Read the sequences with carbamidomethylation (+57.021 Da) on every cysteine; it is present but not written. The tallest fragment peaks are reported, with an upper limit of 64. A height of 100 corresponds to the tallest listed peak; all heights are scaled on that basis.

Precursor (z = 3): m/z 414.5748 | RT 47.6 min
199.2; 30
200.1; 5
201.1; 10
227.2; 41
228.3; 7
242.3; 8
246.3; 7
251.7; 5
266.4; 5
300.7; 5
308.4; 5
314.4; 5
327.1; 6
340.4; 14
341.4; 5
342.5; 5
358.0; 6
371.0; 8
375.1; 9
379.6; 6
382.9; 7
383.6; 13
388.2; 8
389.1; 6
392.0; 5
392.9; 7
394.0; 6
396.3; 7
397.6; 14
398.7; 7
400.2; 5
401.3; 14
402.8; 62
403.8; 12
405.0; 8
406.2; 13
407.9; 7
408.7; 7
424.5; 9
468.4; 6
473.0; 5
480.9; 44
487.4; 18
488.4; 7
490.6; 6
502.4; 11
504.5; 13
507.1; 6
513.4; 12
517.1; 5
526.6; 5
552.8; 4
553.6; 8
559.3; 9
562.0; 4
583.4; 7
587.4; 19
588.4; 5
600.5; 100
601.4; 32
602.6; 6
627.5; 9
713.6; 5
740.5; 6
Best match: TPTTILLTPER - good, 90%
PTMs: none | Chemical formula: C55H96N14O18 | Mass error: -0.1 ppm | Intensity explained: 11% | Backbone bonds with an ion: 3 of 10 | From protein: Heat shock 70 kDa protein 12A (Hspa12a, Q8K0U4) | Residues whose order the peaks leave open: T1-P2, T3-L6, T8-R11
Fragment assignments: 199.2 = b2, 308.4 = y5++, 401.3 = y3 or b4, 502.4 = y4, 513.4 = y9-H2O++, 627.5 = b6, 740.5 = b7

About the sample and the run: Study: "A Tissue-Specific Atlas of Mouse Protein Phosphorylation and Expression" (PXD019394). In terms of species, the sample is from Mus musculus. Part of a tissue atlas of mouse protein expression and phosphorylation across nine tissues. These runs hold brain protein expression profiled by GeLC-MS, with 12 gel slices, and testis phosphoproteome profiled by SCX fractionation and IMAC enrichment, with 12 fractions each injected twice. Sample conditions: run type: fraction series; material: brain; extract: whole proteome, in-gel tryptic digest; fraction: 6. Protease for the digest: trypsin. The peptide ions were fragmented by CID; the mass spectrometer was LTQ Orbitrap. Expect fragment mass errors of up to 0.5 m/z.